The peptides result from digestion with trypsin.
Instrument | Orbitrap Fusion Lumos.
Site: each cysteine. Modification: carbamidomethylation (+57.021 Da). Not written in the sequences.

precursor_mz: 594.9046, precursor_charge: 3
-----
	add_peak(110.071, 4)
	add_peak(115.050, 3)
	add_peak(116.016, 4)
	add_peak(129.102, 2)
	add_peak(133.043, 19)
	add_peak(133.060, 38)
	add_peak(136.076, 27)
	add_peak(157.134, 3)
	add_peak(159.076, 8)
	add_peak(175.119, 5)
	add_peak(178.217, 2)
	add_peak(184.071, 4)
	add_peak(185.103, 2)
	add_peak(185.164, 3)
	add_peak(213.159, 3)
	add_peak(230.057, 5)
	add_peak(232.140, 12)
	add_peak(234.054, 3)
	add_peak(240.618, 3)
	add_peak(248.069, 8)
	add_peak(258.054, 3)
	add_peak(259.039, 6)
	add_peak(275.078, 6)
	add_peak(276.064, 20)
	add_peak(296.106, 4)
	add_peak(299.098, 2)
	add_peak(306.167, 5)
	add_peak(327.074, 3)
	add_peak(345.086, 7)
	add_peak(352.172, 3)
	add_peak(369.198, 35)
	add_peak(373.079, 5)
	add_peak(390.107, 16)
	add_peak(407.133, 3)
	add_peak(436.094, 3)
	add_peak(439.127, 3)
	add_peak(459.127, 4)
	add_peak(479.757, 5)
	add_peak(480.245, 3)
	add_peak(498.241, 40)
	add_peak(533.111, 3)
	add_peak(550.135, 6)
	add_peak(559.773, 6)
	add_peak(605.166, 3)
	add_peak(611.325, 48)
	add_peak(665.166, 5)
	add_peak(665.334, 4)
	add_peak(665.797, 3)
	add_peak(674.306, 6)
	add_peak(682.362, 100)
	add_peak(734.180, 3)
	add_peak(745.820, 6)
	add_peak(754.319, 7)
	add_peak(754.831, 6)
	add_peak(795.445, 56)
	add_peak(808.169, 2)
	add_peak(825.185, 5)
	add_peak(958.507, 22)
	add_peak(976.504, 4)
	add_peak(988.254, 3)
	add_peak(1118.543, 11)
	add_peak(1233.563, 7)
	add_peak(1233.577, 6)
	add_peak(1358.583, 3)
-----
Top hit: DCCNDCYLALEHGR (99%)
Mods: only the fixed ones | Molecular formula: C70H107N23O26S3 | Calculated mass: 1781.6920 Da | Precursor mass error: -0.0 ppm | Share of listed intensity explained: 79% | Bonds covered: 12 of 13 | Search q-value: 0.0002 | Precursor neutral mass: 1781.692 Da | Order not fixed by the main ion series: D1-C2
Fragment annotation:
-----
	add_peak(110.071, 4) H immonium
	add_peak(115.050, 3) unassigned
	add_peak(116.016, 4) unassigned
	add_peak(129.102, 2) unassigned
	add_peak(133.043, 19) C(cam) immonium
	add_peak(133.060, 38) unassigned
	add_peak(136.076, 27) Y immonium
	add_peak(157.134, 3) unassigned
	add_peak(159.076, 8) unassigned
	add_peak(175.119, 5) y1
	add_peak(178.217, 2) unassigned
	add_peak(184.071, 4) unassigned
	add_peak(185.103, 2) y3^2
	add_peak(185.164, 3) unassigned
	add_peak(213.159, 3) unassigned
	add_peak(230.057, 5) unassigned
	add_peak(232.140, 12) y2
	add_peak(234.054, 3) unassigned
	add_peak(240.618, 3) y4-H2O^2
	add_peak(248.069, 8) a2
	add_peak(258.054, 3) b2-H2O
	add_peak(259.039, 6) unassigned
	add_peak(275.078, 6) internal-CN
	add_peak(276.064, 20) b2
	add_peak(296.106, 4) unassigned
	add_peak(299.098, 2) unassigned
	add_peak(306.167, 5) y5^2
	add_peak(327.074, 3) unassigned
	add_peak(345.086, 7) unassigned
	add_peak(352.172, 3) y3-NH3
	add_peak(369.198, 35) y3
	add_peak(373.079, 5) unassigned
	add_peak(390.107, 16) internal-CND
	add_peak(407.133, 3) unassigned
	add_peak(436.094, 3) b3
	add_peak(439.127, 3) internal-DCY
	add_peak(459.127, 4) unassigned
	add_peak(479.757, 5) y8^2
	add_peak(480.245, 3) unassigned
	add_peak(498.241, 40) y4
	add_peak(533.111, 3) b4-NH3
	add_peak(550.135, 6) b4
	add_peak(559.773, 6) y9^2
	add_peak(605.166, 3) unassigned
	add_peak(611.325, 48) y5
	add_peak(665.166, 5) b5
	add_peak(665.334, 4) y6-NH3
	add_peak(665.797, 3) y11-NH3^2
	add_peak(674.306, 6) y11^2
	add_peak(682.362, 100) y6
	add_peak(734.180, 3) unassigned
	add_peak(745.820, 6) y12-NH3^2
	add_peak(754.319, 7) y12^2
	add_peak(754.831, 6) unassigned
	add_peak(795.445, 56) y7
	add_peak(808.169, 2) b6-NH3
	add_peak(825.185, 5) b6
	add_peak(958.507, 22) y8
	add_peak(976.504, 4) unassigned
	add_peak(988.254, 3) b7
	add_peak(1118.543, 11) y9
	add_peak(1233.563, 7) y10
	add_peak(1233.577, 6) unassigned
	add_peak(1358.583, 3) unassigned
-----